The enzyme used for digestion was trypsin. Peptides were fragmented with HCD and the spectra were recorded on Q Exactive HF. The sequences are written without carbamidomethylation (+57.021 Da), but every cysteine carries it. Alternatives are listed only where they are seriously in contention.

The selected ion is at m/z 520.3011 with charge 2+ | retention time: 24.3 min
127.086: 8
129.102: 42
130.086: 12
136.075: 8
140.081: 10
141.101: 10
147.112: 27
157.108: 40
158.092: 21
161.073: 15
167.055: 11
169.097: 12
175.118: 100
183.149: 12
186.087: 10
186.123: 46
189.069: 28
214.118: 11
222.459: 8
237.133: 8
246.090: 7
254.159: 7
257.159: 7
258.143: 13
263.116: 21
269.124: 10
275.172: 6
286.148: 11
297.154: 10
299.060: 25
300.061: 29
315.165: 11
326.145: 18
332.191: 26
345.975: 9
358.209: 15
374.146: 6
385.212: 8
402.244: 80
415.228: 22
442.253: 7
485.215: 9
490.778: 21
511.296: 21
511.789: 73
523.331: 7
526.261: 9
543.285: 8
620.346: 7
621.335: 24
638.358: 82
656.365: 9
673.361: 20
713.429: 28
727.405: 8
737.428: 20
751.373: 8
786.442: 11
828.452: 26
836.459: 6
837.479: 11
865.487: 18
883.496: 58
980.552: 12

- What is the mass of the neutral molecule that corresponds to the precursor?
  Taking the proton mass 1.00728 off the m/z and then multiplying by 2 gives 1038.588 Da.

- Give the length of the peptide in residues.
  The peptide has 9 residues.

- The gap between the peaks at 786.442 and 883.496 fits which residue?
  The peaks are 97.054 apart, matching proline (P) with residue mass 97.053.

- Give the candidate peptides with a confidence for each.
  RPLGVDVQR
Match confidence: firm, 99%

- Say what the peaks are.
  157.108,y1-H2O
158.092,y1-NH3
175.118,y1
237.133,b2-NH3
254.159,b2
286.148,y2-NH3
402.244,y3
442.253,y8 2+
511.296,precursor-H2O 2+
511.789,precursor-NH3 2+
523.331,b5
620.346,b6-H2O
621.335,b6-NH3
638.358,b6
673.361,y6
737.428,b7
786.442,y7
865.487,b8
883.496,y8
Looks chimeric with: NVTAIQGPGGK/2 at m/z 521.28, with y1 147.112, b2 214.118, b3 315.165, y4 358.209, y5 415.228, y6 543.285, y7 656.365, y8 727.405, y9 828.452